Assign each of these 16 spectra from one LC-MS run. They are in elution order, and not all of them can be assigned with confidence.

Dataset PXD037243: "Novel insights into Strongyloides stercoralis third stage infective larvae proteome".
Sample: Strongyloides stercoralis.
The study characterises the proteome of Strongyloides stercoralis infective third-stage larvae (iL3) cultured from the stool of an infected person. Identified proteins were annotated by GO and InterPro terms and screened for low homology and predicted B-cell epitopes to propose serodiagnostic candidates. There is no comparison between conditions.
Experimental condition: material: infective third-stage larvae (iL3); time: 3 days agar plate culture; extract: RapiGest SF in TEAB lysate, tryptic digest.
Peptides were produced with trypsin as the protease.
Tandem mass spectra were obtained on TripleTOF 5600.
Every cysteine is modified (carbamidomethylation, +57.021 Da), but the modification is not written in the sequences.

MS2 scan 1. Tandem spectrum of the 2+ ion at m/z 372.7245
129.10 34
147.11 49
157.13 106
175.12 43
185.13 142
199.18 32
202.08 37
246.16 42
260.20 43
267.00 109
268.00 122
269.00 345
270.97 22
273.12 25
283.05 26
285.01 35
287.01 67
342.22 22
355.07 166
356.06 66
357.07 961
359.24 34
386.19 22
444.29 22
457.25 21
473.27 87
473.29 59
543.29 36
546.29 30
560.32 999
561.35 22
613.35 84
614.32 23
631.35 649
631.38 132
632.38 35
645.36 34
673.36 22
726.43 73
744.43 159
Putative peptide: IASNIAR, very high
PTMs: none
Bonds covered: 6 of 6
Species: Strongyloides stercoralis
Observed mass: 743.434 Da
Peak labels: 157.13 [a2], 175.12 [y1], 185.13 [b2], 202.08 [int SN], 246.16 [y2], 273.12 [int ASN], 342.22 [y3-NH3], 359.24 [y3], 473.27 [y4], 543.29 [y5-NH3], 560.32 [y5], 613.35 [y6-H2O], 614.32 [y6-NH3], 631.35 [y6]

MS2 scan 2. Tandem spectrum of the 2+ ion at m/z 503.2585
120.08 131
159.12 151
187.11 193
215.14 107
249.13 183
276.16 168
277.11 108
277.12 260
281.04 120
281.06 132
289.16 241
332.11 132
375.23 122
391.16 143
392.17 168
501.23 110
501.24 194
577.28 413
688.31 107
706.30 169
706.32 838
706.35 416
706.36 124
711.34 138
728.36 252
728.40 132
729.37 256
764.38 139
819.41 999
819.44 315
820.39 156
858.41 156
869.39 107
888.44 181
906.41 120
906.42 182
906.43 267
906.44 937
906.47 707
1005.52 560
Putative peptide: VSIESDVEK, very high
PTMs: none
Bonds covered: 5 of 8
Species: Strongyloides stercoralis
Observed mass: 1004.502 Da
Peak labels: 187.11 [b2], 375.23 [y3], 577.28 [y5], 688.31 [y6-H2O], 706.32 [y6], 819.41 [y7], 888.44 [y8-H2O], 906.44 [y8]

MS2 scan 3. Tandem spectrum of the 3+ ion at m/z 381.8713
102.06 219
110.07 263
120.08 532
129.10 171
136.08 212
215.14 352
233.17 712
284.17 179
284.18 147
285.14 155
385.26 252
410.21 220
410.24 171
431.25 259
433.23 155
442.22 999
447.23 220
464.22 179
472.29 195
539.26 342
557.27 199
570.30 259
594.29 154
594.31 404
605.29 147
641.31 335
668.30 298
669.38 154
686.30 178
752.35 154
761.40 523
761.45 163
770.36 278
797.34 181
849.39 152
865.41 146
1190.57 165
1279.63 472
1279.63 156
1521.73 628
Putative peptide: FILEGHTGNR, high
PTMs: none
Bonds covered: 4 of 9
Species: Strongyloides stercoralis
Observed mass: 1142.592 Da
Peak labels: 102.06 [imm(E)], 110.07 [imm(H)], 120.08 [imm(F)], 233.17 [a2], 433.23 [y8-H2O^2+], 442.22 [y8^2+], 447.23 [y4], 641.31 [y6], 752.35 [y7-H2O], 770.36 [y7], 865.41 [y8-H2O]

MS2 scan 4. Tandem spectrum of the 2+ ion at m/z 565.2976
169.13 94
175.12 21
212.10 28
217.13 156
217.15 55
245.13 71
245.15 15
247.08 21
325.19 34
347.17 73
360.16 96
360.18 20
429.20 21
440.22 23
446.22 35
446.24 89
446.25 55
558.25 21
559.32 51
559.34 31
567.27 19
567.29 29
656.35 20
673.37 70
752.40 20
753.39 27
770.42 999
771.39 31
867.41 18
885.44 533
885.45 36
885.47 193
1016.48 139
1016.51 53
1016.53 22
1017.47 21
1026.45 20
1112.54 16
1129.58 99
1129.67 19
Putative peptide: IMDPNIVGDR, high
PTMs: none
Bonds covered: 8 of 9
Observed mass: 1128.581 Da
Peak labels: 175.12 [y1], 212.10 [int PN], 217.13 [a2], 245.13 [b2], 247.08 [int MD], 325.19 [int PNI], 347.17 [y3], 360.16 [b3], 429.20 [y4-NH3], 440.22 [int DPNI], 446.24 [y4], 559.32 [y5], 673.37 [y6], 752.40 [y7-H2O], 753.39 [y7-NH3], 770.42 [y7], 885.44 [y8], 1016.48 [y9]

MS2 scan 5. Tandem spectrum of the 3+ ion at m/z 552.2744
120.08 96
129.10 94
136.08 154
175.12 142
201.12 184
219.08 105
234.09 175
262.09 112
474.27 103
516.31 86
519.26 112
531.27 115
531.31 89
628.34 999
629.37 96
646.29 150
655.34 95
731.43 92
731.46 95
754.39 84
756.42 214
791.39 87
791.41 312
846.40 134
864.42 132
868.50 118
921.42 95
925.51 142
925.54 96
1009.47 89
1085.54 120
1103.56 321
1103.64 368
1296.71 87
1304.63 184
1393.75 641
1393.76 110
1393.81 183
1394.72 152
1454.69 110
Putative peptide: CTPEEIGHATVTALR, high
PTMs: only the fixed ones
Bonds covered: 5 of 14
Species: Strongyloides stercoralis
Observed mass: 1653.801 Da
Peak labels: 175.12 [y1], 234.09 [a2], 262.09 [b2], 868.50 [y8], 925.51 [y9], 1296.71 [y12], 1393.75 [y13]

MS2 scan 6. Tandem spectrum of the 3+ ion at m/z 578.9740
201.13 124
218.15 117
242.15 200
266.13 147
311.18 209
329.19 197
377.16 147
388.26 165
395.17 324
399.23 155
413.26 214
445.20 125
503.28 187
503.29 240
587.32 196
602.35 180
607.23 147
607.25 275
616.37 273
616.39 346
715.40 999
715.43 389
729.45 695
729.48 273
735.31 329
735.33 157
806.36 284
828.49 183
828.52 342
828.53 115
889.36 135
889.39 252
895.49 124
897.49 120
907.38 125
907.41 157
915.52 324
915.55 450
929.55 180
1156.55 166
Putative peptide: HQEPDQATVIIDAVAK, very high
PTMs: none
Bonds covered: 10 of 15
Observed mass: 1733.900 Da
Peak labels: 201.13 [y2-NH3], 218.15 [y2], 242.15 [int AVA], 377.16 [b3-H2O], 388.26 [y4], 395.17 [b3], 445.20 [b8-H2O^2+], 503.28 [y5], 607.25 [b5], 616.37 [y6], 729.45 [y7], 735.31 [b6], 806.36 [b7], 828.52 [y8], 889.39 [b8-H2O], 907.38 [b8], 929.55 [y9]

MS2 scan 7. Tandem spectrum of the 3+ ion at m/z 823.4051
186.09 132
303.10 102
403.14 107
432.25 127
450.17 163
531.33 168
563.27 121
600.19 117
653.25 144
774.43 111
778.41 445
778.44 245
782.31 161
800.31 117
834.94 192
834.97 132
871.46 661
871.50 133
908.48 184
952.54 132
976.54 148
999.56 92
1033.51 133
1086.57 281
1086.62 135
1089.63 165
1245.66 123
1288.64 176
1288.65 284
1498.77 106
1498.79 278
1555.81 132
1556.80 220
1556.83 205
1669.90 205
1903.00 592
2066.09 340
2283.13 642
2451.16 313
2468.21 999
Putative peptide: GQGCYSFIGPISDSKPQDVSIGR, very high
PTMs: only the fixed ones
Bonds covered: 13 of 22
Observed mass: 2467.193 Da
Peak labels: 403.14 [b4], 432.25 [y4], 531.33 [y5], 653.25 [b6], 778.41 [y15^2+], 800.31 [b7], 834.94 [y16^2+], 871.46 [y8], 908.48 [y17^2+], 999.56 [y9], 1033.51 [y19^2+], 1086.57 [y10], 1288.65 [y12], 1498.79 [y14], 1555.81 [y15], 1556.80 [y15 13C], 1903.00 [y18], 2066.09 [y19], 2283.13 [y21]

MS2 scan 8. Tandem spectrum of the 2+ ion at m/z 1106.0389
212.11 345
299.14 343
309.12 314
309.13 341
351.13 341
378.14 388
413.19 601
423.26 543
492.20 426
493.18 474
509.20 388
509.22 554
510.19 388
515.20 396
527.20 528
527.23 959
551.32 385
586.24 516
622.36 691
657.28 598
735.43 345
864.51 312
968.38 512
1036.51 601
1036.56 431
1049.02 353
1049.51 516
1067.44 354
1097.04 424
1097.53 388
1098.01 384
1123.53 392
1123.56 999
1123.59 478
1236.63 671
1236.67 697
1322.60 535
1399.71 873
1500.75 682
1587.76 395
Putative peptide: NPNSNPSTYLSGDELAQLYK, very high
PTMs: none
Bonds covered: 12 of 19
Species: Strongyloides stercoralis
Observed mass: 2210.063 Da
Peak labels: 212.11 [b2], 309.12 [b3-NH3], 413.19 [b4], 423.26 [y3], 509.20 [b5-H2O], 510.19 [b5-NH3], 551.32 [y4], 622.36 [y5], 735.43 [y6], 1036.51 [y9], 1049.02 [y19^2+], 1097.04 [precursor-H2O^2+], 1097.53 [precursor-NH3^2+], 1123.56 [y10], 1236.63 [y11], 1399.71 [y12], 1500.75 [y13]

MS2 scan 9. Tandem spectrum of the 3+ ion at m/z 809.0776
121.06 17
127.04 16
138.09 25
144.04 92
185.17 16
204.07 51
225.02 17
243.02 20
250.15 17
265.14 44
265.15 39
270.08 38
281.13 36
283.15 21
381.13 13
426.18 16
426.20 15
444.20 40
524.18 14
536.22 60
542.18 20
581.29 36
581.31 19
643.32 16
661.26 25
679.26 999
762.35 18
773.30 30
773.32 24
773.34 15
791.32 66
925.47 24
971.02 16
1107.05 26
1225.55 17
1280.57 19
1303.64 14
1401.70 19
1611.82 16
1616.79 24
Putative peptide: VIGNTSELPIVLSTDKDFGEYK, very low; or VIGNTSELPIVISTDKDFGEYK, very low
Leucine and isoleucine cannot be told apart here.
Observed mass: 2424.211 Da
Peak labels (first sequence): 185.17 [a2], 643.32 [y5], 1107.05 [y20^2+], 1401.70 [y12], 1611.82 [y14]

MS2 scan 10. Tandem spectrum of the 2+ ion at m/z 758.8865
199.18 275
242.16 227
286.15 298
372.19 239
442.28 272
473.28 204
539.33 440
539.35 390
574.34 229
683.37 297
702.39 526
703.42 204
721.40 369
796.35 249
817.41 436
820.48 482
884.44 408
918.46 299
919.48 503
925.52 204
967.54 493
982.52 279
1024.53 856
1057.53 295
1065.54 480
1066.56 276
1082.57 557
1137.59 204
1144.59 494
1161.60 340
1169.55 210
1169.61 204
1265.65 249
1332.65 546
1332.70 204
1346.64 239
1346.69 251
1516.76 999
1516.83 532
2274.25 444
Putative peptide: SPYSDFVFTNALR, very high
PTMs: none
Bonds covered: 8 of 12
Species: Strongyloides stercoralis
Observed mass: 1515.758 Da
Peak labels: 473.28 [y4], 574.34 [y5], 721.40 [y6], 796.35 [b7], 820.48 [y7], 967.54 [y8], 1065.54 [y9-NH3], 1082.57 [y9], 1169.61 [y10], 1332.65 [y11], 1516.76 [precursor]

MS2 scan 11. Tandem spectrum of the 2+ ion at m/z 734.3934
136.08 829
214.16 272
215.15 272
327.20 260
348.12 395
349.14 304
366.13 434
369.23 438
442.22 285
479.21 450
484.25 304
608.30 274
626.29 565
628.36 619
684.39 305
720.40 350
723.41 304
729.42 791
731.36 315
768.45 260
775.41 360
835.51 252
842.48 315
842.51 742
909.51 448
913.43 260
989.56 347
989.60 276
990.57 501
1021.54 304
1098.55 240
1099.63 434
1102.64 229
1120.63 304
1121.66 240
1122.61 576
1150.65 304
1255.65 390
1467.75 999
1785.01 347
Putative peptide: DSYLFITGPEVVK, high
PTMs: none
Bonds covered: 5 of 12
Observed mass: 1466.772 Da
Peak labels: 136.08 [imm(Y)], 348.12 [b3-H2O], 366.13 [b3], 479.21 [b4], 626.29 [b5], 628.36 [y6], 729.42 [y7], 842.51 [y8], 989.56 [y9], 1102.64 [y10]

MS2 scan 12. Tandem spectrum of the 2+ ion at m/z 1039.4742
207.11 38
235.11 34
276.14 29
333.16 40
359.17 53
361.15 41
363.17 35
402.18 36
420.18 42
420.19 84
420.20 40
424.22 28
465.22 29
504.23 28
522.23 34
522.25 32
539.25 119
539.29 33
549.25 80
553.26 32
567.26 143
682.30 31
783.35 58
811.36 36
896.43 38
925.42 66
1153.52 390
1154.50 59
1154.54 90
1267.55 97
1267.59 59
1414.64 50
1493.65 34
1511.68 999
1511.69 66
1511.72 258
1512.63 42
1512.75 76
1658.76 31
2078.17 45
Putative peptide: SFQGFPFNPCLTEENYK, very high
PTMs: only the fixed ones
Bonds covered: 12 of 16
Observed mass: 2076.934 Da
Peak labels: 207.11 [a2], 235.11 [b2], 276.14 [int FQ], 333.16 [int FQG], 359.17 [int PFN], 363.17 [b3], 402.18 [b4-H2O], 420.19 [b4], 424.22 [y3], 549.25 [b5-H2O], 553.26 [y4], 567.26 [b5], 682.30 [y5], 783.35 [y6], 811.36 [b7], 896.43 [y7], 925.42 [b8], 1153.52 [y9], 1267.55 [y10], 1414.64 [y11], 1493.65 [y12-H2O], 1511.68 [y12], 1658.76 [y13]

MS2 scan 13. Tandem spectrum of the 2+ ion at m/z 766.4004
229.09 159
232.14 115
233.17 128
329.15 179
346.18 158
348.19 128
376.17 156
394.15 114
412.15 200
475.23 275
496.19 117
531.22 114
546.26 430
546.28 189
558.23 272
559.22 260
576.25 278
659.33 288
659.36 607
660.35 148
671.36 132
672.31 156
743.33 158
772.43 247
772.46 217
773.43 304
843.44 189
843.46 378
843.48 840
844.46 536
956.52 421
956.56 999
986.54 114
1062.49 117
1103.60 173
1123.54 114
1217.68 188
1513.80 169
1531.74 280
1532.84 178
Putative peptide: EANNFIALLAENGR, very high
PTMs: none
Bonds covered: 10 of 13
Observed mass: 1530.786 Da
Peak labels: 229.09 [int NN], 232.14 [y2], 329.15 [y3-NH3], 346.18 [y3], 412.15 [b4-NH3], 475.23 [y4], 546.26 [y5], 558.23 [b5-H2O], 559.22 [b5-NH3], 576.25 [b5], 659.36 [y6], 672.31 [b6-NH3], 743.33 [b7-NH3], 772.43 [y7], 843.46 [y8], 956.56 [y9], 986.54 [b9], 1103.60 [y10], 1217.68 [y11]

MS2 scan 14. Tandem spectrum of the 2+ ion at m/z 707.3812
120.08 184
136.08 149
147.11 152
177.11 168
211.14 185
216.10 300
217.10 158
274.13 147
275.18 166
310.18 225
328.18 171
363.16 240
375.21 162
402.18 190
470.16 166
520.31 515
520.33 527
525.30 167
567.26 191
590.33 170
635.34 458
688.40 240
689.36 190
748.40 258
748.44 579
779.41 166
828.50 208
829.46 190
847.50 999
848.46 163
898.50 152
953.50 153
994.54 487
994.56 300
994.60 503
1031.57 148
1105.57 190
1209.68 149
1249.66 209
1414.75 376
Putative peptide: GFSQFVLDPIYK, high
PTMs: none
Bonds covered: 5 of 11
Species: Strongyloides stercoralis
Observed mass: 1412.748 Da
Peak labels: 120.08 [imm(F)], 136.08 [imm(Y)], 147.11 [y1], 177.11 [a2], 402.18 [b4-H2O], 520.31 [y4], 567.26 [b5], 635.34 [y5], 779.41 [b7], 847.50 [y7], 994.56 [y8], 1105.57 [y9-NH3]

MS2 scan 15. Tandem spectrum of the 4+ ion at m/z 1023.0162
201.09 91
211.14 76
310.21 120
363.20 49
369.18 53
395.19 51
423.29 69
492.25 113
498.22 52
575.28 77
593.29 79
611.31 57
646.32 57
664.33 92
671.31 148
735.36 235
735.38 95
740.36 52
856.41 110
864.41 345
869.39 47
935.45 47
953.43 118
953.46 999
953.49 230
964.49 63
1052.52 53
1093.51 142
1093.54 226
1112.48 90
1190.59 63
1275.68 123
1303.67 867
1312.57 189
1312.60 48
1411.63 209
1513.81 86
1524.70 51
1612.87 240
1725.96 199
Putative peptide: AEGDAARPPVEPIPLVLPGVDEIEENEAEVPPPAETAAEA, high
PTMs: none
Bonds covered: 12 of 39
Species: Strongyloides stercoralis
Observed mass: 4088.036 Da
Peak labels: 201.09 [b2], 211.14 [int PI], 310.21 [int PLV], 363.20 [int PPPA], 369.18 [int PGVD], 395.19 [int PPAE], 492.25 [int PPPAE], 498.22 [int PGVDE], 593.29 [int PPPAET], 611.31 [int PGVDEI], 671.31 [b7], 856.41 [y9], 935.45 [y10-H2O], 953.46 [y10], 964.49 [b10], 1052.52 [y11], 1093.51 [b11], 1190.59 [b12], 1275.68 [a13], 1303.67 [b13], 1513.81 [b15], 1612.87 [b16], 1725.96 [b17]

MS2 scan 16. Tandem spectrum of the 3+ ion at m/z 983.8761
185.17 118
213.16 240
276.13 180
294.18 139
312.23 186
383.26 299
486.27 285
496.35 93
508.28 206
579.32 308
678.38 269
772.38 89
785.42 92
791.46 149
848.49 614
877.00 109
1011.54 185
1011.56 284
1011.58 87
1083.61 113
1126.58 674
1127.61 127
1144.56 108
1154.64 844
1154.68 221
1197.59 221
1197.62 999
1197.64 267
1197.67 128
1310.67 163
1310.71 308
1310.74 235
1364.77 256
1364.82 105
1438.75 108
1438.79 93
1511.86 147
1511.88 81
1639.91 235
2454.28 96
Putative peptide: VIVAINTDKEAPIFQIADYGLVADVFK, very high
PTMs: none
Bonds covered: 18 of 26
Observed mass: 2948.606 Da
Peak labels: 185.17 [a2], 213.16 [b2], 276.13 [int FQ], 294.18 [y2], 312.23 [b3], 383.26 [b4], 486.27 [int PIFQ], 496.35 [b5], 508.28 [y4], 579.32 [y5], 678.38 [y6], 791.46 [y7], 848.49 [y8], 877.00 [b16^2+], 1011.56 [y9], 1083.61 [b10], 1126.58 [y10], 1127.61 [b21-H2O^2+], 1154.64 [b11], 1197.62 [y11], 1310.71 [y12], 1364.77 [b13], 1438.75 [y13], 1511.86 [b14], 1639.91 [b15], 2454.28 [y22]